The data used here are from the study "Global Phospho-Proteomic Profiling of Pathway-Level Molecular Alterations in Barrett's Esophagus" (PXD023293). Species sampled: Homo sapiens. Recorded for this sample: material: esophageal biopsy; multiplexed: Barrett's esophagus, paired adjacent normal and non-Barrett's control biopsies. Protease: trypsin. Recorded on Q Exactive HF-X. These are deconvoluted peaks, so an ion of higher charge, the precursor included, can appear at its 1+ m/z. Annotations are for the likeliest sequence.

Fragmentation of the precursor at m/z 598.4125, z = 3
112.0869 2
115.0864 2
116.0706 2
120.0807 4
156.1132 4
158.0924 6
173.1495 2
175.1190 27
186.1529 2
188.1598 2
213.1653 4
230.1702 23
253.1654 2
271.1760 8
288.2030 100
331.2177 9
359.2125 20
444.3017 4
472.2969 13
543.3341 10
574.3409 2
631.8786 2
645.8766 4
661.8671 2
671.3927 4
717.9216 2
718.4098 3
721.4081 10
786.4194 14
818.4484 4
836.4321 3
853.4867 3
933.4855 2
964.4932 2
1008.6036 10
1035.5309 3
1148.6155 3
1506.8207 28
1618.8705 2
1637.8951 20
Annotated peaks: 444.3017 (b2+ +[TMT6plex]-LT), 230.1702 (cleaved tag)
Best hit: [TMT6plex]-LTPLVLPPK[TMT6plex]K[TMT6plex]
Confidence: 60%
Also possible: other, 40%
Neutral mass: 1792.216 Da